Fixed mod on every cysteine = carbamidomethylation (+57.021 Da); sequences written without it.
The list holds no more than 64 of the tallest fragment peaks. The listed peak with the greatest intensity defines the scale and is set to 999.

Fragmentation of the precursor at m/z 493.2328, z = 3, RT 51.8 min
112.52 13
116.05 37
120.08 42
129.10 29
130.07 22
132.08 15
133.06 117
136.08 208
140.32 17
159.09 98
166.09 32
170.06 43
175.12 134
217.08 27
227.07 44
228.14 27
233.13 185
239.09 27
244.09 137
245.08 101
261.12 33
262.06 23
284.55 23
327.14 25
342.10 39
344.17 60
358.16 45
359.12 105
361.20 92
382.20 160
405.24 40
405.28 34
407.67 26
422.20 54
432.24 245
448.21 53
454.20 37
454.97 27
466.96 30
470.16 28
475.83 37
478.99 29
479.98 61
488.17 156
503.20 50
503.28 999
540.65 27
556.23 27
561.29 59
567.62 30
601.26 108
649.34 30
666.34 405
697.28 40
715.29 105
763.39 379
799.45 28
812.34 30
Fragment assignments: 175.12 is y1 +R, 361.20 is y2 +W, 432.24 is y3 +A, 503.28 is y4 +A, 666.34 is y5 +Y, 763.39 is y6 +P, 382.20 is y6^2, 244.09 is b2 +DQ, 359.12 is b3 +D, 488.17 is b4 +E, 601.26 is b5 +L, 715.29 is b6 +N, 812.34 is b7 +P, 344.17 is y2-NH3, 227.07 is b2-NH3, 342.10 is b3-NH3, 470.16 is b4-H2O, 697.28 is b6-H2O, 217.08 is int. DE-CO, 228.14 is int. LN, 233.13 is int. PY-CO, 245.08 is int. DE, 261.12 is int. PY, 358.16 is int. DEL, 136.08 is immonium Y, 159.09 is immonium W
Proposed peptides: {"DQDELNPYAAWR": "99%"}
Formula: C65H92N18O22; Calculated monoisotopic mass: 1476.6634 Da; Precursor error: +8.9 ppm; Source protein: Mitochondrial import inner membrane translocase subunit TIM44 (TIMM44, O43615); Location: 428-439; Organism: Homo sapiens; Observed mass: 1476.677 Da; Residues the ladder does not order: D1-Q2

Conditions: Taxon: Homo sapiens. Digestion: trypsin. How were the ions fragmented? By HCD.